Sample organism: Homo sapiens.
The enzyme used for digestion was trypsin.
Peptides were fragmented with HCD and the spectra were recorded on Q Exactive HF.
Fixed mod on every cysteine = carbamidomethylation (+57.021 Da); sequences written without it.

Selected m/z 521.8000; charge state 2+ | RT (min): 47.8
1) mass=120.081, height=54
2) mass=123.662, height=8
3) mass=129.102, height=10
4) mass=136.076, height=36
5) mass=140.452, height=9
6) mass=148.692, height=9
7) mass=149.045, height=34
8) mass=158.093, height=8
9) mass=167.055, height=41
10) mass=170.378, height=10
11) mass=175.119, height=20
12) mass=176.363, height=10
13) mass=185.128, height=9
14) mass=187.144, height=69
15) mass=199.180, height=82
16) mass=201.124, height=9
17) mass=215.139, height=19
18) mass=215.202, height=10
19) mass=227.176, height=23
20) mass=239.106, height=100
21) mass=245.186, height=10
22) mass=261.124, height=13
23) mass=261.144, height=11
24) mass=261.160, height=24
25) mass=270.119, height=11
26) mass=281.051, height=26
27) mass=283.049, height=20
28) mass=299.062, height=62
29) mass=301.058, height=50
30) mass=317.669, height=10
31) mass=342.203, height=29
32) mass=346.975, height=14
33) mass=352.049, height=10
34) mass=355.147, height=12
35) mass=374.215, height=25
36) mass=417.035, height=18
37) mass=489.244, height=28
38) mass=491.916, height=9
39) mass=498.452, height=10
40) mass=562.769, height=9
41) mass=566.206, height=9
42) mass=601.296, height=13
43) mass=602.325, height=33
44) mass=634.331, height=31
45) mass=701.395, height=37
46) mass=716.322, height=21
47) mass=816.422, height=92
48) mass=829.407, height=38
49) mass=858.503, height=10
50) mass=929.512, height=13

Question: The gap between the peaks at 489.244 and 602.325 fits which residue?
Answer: The distance between the peaks is 113.081, which fits the residue mass of leucine or isoleucine (L/I), 113.084.

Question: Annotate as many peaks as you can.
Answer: 175.119 = y1 +R, 374.215 = y3 +QA, 489.244 = y4 +D, 602.325 = y5 +I, 701.395 = y6 +V, 816.422 = y7 +D, 929.512 = y8 +L, 227.176 = b2 +LL, 342.203 = b3 +D, 158.093 = y1-NH3, 199.180 = a2

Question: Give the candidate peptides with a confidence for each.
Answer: LLDVIDQAR
Confidence: secure, 99%

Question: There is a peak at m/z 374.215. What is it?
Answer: It is y3 at m/z 374.215: the last 3 residues (QAR), charge 1+.

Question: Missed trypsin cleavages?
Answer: Zero.

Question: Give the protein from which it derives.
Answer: Focal adhesion kinase 1 (PTK2, Q05397), residues 1034 to 1042.